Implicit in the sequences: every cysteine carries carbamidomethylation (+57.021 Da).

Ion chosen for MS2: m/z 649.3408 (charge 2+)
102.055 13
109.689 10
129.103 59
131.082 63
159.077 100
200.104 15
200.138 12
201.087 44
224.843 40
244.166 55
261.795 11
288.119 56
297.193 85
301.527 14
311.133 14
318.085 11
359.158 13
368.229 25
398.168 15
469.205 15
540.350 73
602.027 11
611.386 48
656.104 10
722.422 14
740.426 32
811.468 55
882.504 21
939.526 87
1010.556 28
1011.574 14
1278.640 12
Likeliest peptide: SAEAGAAEAPAKPK (confidence 0.99)
Modifications: none | Order taken from the database: S1-A2, P10-K12, P13-K14
Fragment assignments: 244.166 -> y2 | 540.350 -> y5 | 611.386 -> y6 | 740.426 -> y7 | 811.468 -> y8 | 882.504 -> y9 | 939.526 -> y10 | 1010.556 -> y11 | 159.077 -> b2 | 288.119 -> b3 | 359.158 -> b4 | 129.103 -> y1-H2O | 722.422 -> y7-H2O | 398.168 -> b5-H2O | 469.205 -> b6-H2O | 131.082 -> a2 | 200.104 -> int. AGA | 200.138 -> int. AK | 201.087 -> int. AE | 297.193 -> int. PAK | 368.229 -> int. APAK | 102.055 -> Imm-E

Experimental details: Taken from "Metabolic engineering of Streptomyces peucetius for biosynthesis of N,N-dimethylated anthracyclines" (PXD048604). The sample was taken from Streptomyces peucetius subsp. caesius. Protease: trypsin. The instrument was Q Exactive HF, and the fragmentation method was HCD.